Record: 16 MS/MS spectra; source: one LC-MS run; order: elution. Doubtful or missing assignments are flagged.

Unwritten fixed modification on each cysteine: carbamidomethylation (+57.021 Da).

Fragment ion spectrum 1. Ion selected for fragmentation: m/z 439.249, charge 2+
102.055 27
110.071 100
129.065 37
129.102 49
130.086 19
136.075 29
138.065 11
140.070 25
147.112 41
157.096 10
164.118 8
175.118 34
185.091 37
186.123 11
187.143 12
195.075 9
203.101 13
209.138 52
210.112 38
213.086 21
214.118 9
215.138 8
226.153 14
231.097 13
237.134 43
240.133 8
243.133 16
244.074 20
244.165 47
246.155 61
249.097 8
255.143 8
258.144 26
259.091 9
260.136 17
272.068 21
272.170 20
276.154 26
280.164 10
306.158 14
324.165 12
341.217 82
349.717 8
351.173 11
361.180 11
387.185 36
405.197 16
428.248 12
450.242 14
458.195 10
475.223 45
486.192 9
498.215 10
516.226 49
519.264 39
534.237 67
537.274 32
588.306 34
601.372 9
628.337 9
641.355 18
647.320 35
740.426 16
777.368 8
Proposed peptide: HVNVSPPK - firm
Formula: C39H64N12O11
Bonds covered: 7 of 7
Precursor neutral mass: 876.483 Da
Labelled peaks: immonium H = 110.071 | y3 = 341.217 | a2 = 209.138 | y1-H2O = 129.102 | y2 = 244.165 | b2 = 237.134 | y1 = 147.112 | b5-H2O = 519.264 | b5 = 537.274 | y1-NH3 = 130.086 | y6 = 641.355 | b5-H2O 2+ = 260.136 | y7 = 740.426 | b4 = 450.242 | y2-H2O = 226.153 | y4 = 428.248 | b3 = 351.173

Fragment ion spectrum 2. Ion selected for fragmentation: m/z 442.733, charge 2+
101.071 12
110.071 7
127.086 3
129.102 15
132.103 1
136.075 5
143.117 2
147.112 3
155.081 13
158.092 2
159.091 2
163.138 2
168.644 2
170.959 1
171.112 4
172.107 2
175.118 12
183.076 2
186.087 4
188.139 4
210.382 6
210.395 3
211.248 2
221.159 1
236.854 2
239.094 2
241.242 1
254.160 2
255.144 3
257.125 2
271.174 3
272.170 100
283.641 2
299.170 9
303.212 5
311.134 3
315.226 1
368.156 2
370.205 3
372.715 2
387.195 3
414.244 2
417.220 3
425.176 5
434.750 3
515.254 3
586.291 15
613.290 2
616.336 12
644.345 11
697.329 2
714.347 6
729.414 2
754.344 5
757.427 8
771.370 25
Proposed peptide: IGQAQDPR - firm
Formula: C36H61N13O13
Bonds covered: 7 of 7
Precursor neutral mass: 883.451 Da
Labelled peaks: y2 = 272.170 | y7 = 771.370 | y5 = 586.291 | immonium Q = 101.071 | y1 = 175.118 | b3 = 299.170 | y6 = 714.347 | y7-NH3 = 754.344 | b2 = 171.112 | int GQ = 186.087 | b4 = 370.205 | y4 = 515.254 | y2-NH3 = 255.144 | y3 = 387.195 | a3 = 271.174 | y2-H2O = 254.160 | a2 = 143.117 | y1-NH3 = 158.092 | b6 = 613.290 | int GQA = 257.125

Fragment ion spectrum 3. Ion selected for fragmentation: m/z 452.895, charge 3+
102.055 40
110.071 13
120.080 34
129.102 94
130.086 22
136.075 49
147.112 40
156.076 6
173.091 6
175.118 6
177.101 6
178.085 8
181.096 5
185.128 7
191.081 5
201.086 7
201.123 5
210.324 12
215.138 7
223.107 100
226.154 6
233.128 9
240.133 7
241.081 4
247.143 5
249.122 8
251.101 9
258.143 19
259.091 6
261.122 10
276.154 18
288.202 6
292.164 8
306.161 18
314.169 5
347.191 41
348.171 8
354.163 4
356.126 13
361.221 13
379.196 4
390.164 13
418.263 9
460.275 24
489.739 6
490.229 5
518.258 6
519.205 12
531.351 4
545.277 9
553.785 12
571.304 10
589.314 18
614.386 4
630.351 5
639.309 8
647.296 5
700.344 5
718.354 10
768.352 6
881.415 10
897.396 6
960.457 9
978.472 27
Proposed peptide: SYKPYEELAEK - firm
Formula: C62H93N13O21
Bonds covered: 9 of 10
Precursor neutral mass: 1355.663 Da
Labelled peaks: a2 = 223.107 | y1-H2O = 129.102 | immonium Y = 136.075 | y3 = 347.191 | immonium E = 102.055 | y1 = 147.112 | y8 = 978.472 | y4 = 460.275 | y1-NH3 = 130.086 | y2-H2O = 258.143 | y5 = 589.314 | y2 = 276.154 | int PYE = 390.164 | y9 2+ = 553.785 | int PYEE = 519.205 | y7 = 881.415 | int PY = 261.122 | y5-H2O = 571.304 | y6 = 718.354 | b2 = 251.101 | y8-H2O = 960.457 | y9-NH3 2+ = 545.277 | int PY-CO = 233.128 | b5 = 639.309 | int YK = 292.164 | int LA = 185.128 | int AE = 201.086 | b6 = 768.352 | int KPYE = 518.258 | y8 2+ = 489.739 | int AE-CO = 173.091 | b7 = 897.396 | int EE = 259.091 | int KP = 226.154 | y6-H2O = 700.344 | b3-H2O 2+ = 181.096 | int ELA = 314.169 | int EE-H2O = 241.081 | b3 = 379.196

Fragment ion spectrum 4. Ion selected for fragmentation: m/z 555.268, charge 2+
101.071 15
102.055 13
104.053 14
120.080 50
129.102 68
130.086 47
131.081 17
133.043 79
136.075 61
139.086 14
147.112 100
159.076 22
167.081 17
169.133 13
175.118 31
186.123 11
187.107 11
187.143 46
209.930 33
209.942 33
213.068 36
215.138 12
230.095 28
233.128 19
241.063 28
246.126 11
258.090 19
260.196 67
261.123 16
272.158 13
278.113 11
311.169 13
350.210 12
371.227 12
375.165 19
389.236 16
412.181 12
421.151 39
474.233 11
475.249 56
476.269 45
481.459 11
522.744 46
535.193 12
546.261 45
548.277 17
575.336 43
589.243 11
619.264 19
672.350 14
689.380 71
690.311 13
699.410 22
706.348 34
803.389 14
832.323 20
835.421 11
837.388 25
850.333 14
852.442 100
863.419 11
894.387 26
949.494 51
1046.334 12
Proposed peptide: CPYNVSELK - firm
Formula: C48H76N12O16S
Bonds covered: 8 of 8
Precursor neutral mass: 1108.521 Da
Labelled peaks: y1 = 147.112 | y7 = 852.442 | a1 = 133.043 | y6 = 689.380 | y1-H2O = 129.102 | y2 = 260.196 | immonium Y = 136.075 | y8 2+ = 475.249 | y8 = 949.494 | y1-NH3 = 130.086 | y4 = 476.269 | precursor-H2O 2+ = 546.261 | y5 = 575.336 | b3 = 421.151 | a2 = 230.095 | b7-H2O = 832.323 | int PYN = 375.165 | b2 = 258.090 | int PY-CO = 233.128 | y3 = 389.236 | int PY = 261.123 | b7 = 850.333 | y6-NH3 = 672.350 | immonium E = 102.055 | y3-H2O = 371.227 | b4 = 535.193 | int YN = 278.113 | int VS = 187.107 | int PYNV = 474.233 | y7-NH3 = 835.421

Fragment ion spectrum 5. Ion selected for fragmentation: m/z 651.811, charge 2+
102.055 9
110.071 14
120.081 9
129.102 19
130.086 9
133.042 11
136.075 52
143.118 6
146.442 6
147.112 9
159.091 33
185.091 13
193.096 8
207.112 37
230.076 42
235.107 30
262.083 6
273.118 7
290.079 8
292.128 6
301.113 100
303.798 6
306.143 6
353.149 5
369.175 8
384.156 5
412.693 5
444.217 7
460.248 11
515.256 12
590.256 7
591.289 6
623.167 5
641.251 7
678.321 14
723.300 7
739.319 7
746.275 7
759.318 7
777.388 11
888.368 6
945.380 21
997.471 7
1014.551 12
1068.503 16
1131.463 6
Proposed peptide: YAAGYVSMANAGK - firm
Formula: C57H87N15O18S
Bonds covered: 7 of 12
Precursor neutral mass: 1301.607 Da
Labelled peaks: immonium Y = 136.075 | a2 = 207.112 | b2 = 235.107 | y1-H2O = 129.102 | y11 = 1068.503 | y7 = 678.321 | y5 = 460.248 | y8 = 777.388 | y1-NH3 = 130.086 | y1 = 147.112 | y10 = 997.471 | y6 = 591.289 | int AGY = 292.128 | b3 = 306.143

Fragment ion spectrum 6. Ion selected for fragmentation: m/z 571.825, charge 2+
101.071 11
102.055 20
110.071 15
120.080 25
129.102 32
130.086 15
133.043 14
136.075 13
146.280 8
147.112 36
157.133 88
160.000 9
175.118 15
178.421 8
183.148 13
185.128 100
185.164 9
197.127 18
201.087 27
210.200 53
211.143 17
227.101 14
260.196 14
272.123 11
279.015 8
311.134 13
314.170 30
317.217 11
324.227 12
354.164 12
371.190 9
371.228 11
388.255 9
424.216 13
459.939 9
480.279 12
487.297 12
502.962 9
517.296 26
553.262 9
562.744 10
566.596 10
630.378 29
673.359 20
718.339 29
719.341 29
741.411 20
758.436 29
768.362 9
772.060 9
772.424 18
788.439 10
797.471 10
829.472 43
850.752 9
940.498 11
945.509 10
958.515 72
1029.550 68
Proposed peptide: unassigned
Precursor neutral mass: 1141.635 Da

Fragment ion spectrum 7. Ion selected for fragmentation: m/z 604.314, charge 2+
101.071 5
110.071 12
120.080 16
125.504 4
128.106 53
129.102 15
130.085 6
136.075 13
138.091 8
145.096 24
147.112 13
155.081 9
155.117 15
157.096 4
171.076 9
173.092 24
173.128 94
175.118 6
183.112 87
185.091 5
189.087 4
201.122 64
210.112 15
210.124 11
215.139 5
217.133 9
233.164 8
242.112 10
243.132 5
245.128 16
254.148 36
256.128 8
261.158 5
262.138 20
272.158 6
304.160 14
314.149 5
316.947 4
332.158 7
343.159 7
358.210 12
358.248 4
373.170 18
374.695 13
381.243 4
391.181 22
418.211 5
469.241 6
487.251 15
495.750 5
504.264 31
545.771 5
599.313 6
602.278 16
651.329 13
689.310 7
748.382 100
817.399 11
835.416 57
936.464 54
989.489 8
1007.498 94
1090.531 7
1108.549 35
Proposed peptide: unassigned
Precursor neutral mass: 1206.613 Da

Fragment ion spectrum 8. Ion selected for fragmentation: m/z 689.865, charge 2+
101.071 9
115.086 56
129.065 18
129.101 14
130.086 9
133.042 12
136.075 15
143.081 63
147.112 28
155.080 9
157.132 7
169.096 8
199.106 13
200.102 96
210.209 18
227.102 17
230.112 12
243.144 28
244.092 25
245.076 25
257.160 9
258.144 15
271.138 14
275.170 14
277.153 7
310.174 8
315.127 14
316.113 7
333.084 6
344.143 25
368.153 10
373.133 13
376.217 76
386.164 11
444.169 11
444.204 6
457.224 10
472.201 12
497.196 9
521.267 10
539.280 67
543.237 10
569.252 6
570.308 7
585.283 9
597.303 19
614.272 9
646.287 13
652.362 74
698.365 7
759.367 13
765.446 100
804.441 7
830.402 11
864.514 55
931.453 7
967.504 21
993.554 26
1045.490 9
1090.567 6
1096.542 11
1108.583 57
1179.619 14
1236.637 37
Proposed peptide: no reliable match
Precursor neutral mass: 1377.715 Da

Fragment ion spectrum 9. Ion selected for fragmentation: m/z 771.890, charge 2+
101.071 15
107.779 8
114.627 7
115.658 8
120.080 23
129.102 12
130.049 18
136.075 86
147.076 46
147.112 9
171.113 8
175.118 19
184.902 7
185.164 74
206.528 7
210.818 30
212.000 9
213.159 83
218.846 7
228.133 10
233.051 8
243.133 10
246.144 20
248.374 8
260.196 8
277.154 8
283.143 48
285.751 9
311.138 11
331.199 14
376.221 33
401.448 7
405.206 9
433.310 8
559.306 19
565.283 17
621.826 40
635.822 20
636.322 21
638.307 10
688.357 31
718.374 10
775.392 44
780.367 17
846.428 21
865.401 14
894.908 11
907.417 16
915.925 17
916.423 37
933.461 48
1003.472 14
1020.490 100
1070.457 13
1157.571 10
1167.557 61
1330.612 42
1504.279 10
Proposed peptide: VLYFSSASGNQEIK - firm
Formula: C69H107N17O23
Bonds covered: 9 of 13
Precursor neutral mass: 1541.765 Da
Labelled peaks: y10 = 1020.490 | immonium Y = 136.075 | b2 = 213.159 | a2 = 185.164 | y11 = 1167.557 | int YF-CO = 283.143 | y9 = 933.461 | y7 = 775.392 | y12 = 1330.612 | b3 = 376.221 | y6 = 688.357 | immonium F = 120.080 | y8 = 846.428 | immonium Q = 101.071 | y10-NH3 = 1003.472 | y1-H2O = 129.102 | int YF = 311.138 | int EI = 243.133 | y1 = 147.112 | y2 = 260.196 | int LY = 277.154

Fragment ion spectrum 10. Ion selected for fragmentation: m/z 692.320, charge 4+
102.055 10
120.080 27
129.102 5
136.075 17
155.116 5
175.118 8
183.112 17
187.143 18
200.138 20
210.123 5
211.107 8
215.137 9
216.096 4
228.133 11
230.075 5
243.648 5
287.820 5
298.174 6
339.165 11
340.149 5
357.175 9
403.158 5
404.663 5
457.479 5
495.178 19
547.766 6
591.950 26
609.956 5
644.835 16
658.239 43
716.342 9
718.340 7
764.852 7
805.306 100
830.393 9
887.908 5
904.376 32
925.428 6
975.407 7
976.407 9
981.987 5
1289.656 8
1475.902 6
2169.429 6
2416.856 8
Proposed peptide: QVEPALGSHKDDTALNDAVFYCCR - good
Formula: C117H180N34O40S2
Bonds covered: 8 of 23
Precursor neutral mass: 2765.251 Da
Labelled peaks: y5 = 805.306 | y4 = 658.239 | y6 = 904.376 | immonium F = 120.080 | a2 = 200.138 | y3 = 495.178 | immonium Y = 136.075 | b3-H2O = 339.165 | b2 = 228.133 | immonium E = 102.055 | b14-H2O 2+ = 716.342 | b3 = 357.175 | y7 M+1 = 976.407 | b16-NH3 2+ = 830.393 | b2-NH3 = 211.107 | y1 = 175.118 | y7 = 975.407 | b3-NH3 = 340.149 | b17-NH3 2+ = 887.908 | b2-H2O = 210.123 | y5 2+ = 403.158 | int ND = 230.075

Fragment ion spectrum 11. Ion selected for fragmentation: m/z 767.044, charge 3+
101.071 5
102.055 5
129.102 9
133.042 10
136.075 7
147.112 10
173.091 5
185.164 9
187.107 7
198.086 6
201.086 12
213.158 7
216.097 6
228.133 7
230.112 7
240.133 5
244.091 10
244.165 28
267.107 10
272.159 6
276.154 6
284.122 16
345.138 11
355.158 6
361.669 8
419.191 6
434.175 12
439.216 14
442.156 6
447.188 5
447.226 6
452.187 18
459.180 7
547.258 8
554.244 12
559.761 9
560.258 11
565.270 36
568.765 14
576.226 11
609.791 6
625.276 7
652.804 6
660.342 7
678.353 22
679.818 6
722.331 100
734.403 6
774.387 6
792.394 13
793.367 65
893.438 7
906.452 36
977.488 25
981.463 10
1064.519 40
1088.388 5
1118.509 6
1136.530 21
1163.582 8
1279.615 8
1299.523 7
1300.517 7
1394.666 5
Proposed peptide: EHNAILNTQDVSAIAPADYEK - firm
Formula: C99H155N27O36
Bonds covered: 17 of 20
Precursor neutral mass: 2298.110 Da
Labelled peaks: y6 = 722.331 | y7 = 793.367 | y10 = 1064.519 | b5 = 565.270 | y8 = 906.452 | y9 = 977.488 | b6 = 678.353 | b10 = 1136.530 | b4 = 452.187 | int PAD = 284.122 | b10 2+ = 568.765 | y3 = 439.216 | b7 = 792.394 | y4 = 554.244 | b4-H2O = 434.175 | int TQD = 345.138 | b10-NH3 2+ = 560.258 | int PADYE = 576.226 | b2 = 267.107 | y1 = 147.112 | int QD = 244.091 | y1-H2O = 129.102 | b10-H2O 2+ = 559.761 | y6 2+ = 361.669 | y11 = 1163.582 | b5-H2O = 547.258 | b8 = 893.438 | int TQ = 230.112 | immonium Y = 136.075 | int NTQD = 459.180 | y5 = 625.276 | b6-H2O = 660.342 | int VS = 187.107 | int LN = 228.133 | b11-NH3 2+ = 609.791 | int NT-H2O = 198.086 | b10-H2O = 1118.509 | int NT = 216.097 | b8 2+ = 447.226 | int APAD = 355.158 | y2 = 276.154 | int SAI = 272.159 | b12-H2O 2+ = 652.804 | b7-H2O = 774.387 | int PADY = 447.188 | immonium Q = 101.071 | a1 = 102.055 | int APA = 240.133

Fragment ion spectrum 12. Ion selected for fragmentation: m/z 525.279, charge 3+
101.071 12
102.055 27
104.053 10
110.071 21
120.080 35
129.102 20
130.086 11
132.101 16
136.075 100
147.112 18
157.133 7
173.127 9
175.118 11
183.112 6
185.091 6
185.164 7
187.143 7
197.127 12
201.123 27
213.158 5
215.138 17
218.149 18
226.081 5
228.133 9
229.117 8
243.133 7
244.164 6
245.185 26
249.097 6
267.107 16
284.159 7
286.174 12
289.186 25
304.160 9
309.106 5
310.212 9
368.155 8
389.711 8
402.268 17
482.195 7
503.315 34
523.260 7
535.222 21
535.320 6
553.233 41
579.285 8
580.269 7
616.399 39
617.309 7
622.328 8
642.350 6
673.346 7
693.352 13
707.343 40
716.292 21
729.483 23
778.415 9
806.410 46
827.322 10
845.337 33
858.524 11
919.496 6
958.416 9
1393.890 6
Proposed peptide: unknown
Precursor neutral mass: 1572.815 Da

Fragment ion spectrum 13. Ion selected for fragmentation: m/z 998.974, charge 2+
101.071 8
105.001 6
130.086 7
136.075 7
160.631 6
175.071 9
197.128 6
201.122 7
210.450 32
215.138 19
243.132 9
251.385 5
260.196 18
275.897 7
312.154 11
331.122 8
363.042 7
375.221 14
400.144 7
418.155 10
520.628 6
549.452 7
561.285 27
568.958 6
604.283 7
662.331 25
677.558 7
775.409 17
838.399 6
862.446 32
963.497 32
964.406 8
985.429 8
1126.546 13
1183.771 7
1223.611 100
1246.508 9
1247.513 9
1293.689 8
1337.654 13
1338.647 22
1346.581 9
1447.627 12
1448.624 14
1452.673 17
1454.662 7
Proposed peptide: Q(deam)LSSQDNPYTSLTGEDIK - good
Formula: C84H133N21O35
Bonds covered: 12 of 17
Precursor neutral mass: 1995.933 Da
Labelled peaks: y11 = 1223.611 | y9 = 963.497 | y8 = 862.446 | y5 = 561.285 | y6 = 662.331 | a2 = 215.138 | y2 = 260.196 | y13 = 1452.673 | y7 = 775.409 | y3 = 375.221 | y12 = 1337.654 | y10 = 1126.546 | b3-H2O = 312.154 | int SSQD = 418.155 | b2 = 243.132 | int SS = 175.071 | immonium Q = 101.071 | int SQD = 331.122 | y1-NH3 = 130.086 | int LS = 201.122 | immonium Y = 136.075

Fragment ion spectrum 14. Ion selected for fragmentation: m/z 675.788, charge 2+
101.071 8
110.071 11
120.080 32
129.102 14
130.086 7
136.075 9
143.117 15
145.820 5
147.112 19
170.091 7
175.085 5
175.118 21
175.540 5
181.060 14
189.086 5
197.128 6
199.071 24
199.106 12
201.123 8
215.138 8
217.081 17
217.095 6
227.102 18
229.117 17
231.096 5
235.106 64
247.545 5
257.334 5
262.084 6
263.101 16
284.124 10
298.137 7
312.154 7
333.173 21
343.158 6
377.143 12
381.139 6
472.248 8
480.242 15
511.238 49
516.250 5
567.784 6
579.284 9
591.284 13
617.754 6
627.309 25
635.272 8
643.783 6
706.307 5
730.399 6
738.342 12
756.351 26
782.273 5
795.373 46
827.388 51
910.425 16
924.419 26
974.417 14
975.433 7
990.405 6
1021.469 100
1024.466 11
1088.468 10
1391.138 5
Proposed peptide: DFNM(ox)AEFFGEK - firm
Formula: C61H83N13O20S
Bonds covered: 8 of 10
Precursor neutral mass: 1349.561 Da
Labelled peaks: a2 = 235.106 | y7 = 827.388 | immonium F = 120.080 | y6 = 756.351 | y5 = 627.309 | y3 = 333.173 | y1 = 147.112 | b2 = 263.101 | y8-CH4SO = 910.425 | y4 = 480.242 | y8 = 974.417 | y1-H2O = 129.102 | y6-H2O = 738.342 | b3 = 377.143 | y9-CH4SO = 1024.466 | y9 = 1088.468 | y1-NH3 = 130.086 | precursor-CH4SO 2+ = 643.783

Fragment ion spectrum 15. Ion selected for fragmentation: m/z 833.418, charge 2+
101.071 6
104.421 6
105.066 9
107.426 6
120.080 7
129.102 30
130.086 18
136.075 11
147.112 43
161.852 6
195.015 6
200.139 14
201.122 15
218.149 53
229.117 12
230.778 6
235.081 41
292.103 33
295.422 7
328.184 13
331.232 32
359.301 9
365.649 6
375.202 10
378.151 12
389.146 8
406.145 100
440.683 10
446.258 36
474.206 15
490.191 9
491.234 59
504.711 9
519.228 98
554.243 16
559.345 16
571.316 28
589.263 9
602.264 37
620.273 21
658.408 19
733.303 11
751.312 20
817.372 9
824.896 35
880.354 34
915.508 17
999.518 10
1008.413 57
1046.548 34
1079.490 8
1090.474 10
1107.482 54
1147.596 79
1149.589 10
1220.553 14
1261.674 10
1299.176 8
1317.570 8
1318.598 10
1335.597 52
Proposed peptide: HN(-nh3)GNITMEQVIDIAK - fair
Precursor neutral mass: 1664.821 Da
Labelled peaks: b4 = 406.145 | b5 = 519.228 | y10 = 1147.596 | a5 = 491.234 | b9 = 1008.413 | b10 = 1107.482 | y2 = 218.149 | b12 = 1335.597 | y1 = 147.112 | b2 = 235.081 | b6-H2O = 602.264 | y4 = 446.258 | precursor-NH3 2+ = 824.896 | b8 = 880.354 | y9 = 1046.548 | b3 = 292.103 | y3 = 331.232 | y1-H2O = 129.102 | b6 = 620.273 | b7 = 751.312 | y6 = 658.408 | y1-NH3 = 130.086 | y8 = 915.508 | y5 = 559.345 | b10 2+ = 554.243 | y2-NH3 = 201.122 | y2-H2O = 200.139 | int VID = 328.184 | int ID = 229.117 | a4 = 378.151 | b7-H2O = 733.303 | b8 2+ = 440.683 | int TMEQ = 490.191 | b9 2+ = 504.711 | a10 = 1079.490 | b12-H2O = 1317.570 | int MEQ = 389.146 | immonium Q = 101.071

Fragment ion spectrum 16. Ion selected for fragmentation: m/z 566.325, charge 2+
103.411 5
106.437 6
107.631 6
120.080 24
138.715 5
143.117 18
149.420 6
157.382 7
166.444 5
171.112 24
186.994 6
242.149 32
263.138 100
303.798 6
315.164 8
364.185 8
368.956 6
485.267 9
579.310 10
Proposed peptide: GIAVSGVALTPF - good
Formula: C53H86N12O15
Bonds covered: 5 of 11
Precursor neutral mass: 1130.635 Da
Labelled peaks: y2 = 263.138 | b3 = 242.149 | immonium F = 120.080 | b2 = 171.112 | a2 = 143.117 | b6 = 485.267 | int AVSG = 315.164 | y3 = 364.185

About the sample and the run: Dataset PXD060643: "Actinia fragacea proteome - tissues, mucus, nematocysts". The biological source of the sample is Actinia fragacea. Conditions of this sample: extract: SDT buffer protein extract, trypsin digest. Proteins were subjected to digestion with trypsin. Instrument: Q Exactive HF.